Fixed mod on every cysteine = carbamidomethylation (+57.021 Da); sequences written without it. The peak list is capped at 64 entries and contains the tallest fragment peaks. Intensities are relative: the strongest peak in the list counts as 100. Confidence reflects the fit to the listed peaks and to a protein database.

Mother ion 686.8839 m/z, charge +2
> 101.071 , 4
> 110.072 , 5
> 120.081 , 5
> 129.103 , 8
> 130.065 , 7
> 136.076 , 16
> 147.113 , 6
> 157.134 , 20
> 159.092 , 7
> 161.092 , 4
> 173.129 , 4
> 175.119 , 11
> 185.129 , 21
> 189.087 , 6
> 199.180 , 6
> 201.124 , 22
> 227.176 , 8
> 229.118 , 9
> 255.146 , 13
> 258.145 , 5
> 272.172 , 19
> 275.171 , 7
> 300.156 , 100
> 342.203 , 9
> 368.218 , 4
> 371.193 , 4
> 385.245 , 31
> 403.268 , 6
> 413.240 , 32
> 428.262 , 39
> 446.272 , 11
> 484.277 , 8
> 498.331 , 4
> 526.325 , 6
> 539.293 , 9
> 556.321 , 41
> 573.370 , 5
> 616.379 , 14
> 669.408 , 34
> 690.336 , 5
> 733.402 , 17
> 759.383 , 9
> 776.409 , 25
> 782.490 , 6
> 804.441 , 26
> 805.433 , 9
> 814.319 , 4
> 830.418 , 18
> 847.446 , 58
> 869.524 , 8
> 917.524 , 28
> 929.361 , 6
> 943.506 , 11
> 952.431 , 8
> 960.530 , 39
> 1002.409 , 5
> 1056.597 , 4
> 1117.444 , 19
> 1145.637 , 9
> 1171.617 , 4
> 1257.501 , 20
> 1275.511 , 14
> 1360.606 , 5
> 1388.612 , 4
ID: LADILACGLK(carb)QK, 90%
Modified residues: carbamylation on K10
Formula: C59H105N17O18S
Mass error: -0.9 ppm
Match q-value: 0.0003
Organism: Enterobacter cloacae
Stretches of unproven order: L1-A2, G8-L9
Fragment annotation: b(3) at 300.156 | y(7) at 847.446 | y(8) at 960.530 | y(3)-H2O at 428.262 | b(4) at 413.240 | a(4) at 385.245 | y(6) at 776.409 | int(DI-CO) at 201.124 | b(2) at 185.129 | a(2) at 157.134 | y(7)-NH3 at 830.418 | y(5) at 616.379 | y(8)-NH3 at 943.506 | y(3) at 446.272 | int(DIL) at 342.203 | y(6)-NH3 at 759.383 | int(DI) at 229.118 | int(IL) at 227.176 | y(1)-H2O at 129.103 | y(2) at 275.171 | int(IL-CO) at 199.180 | y(1) at 147.113 | b(5) at 526.325 | y(2)-NH3 at 258.145 | Imm-Q at 101.071 | a(5) at 498.331 | y(10)-NH3 at 1171.617 | y(9)-NH3 at 1056.597

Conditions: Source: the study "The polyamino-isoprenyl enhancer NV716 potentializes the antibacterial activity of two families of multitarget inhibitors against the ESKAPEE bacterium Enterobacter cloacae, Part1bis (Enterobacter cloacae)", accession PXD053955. The sample was sourced from Enterobacter cloacae. Recorded for this sample: strain: ATCC 23355; material: cell lysate; extract: streptavidin enrichment of click-labelled proteins. Digestion enzyme: trypsin. Mass spectrometer: Q Exactive Plus. Where isotope peaks gave a fragment's charge, it was converted to its singly charged m/z.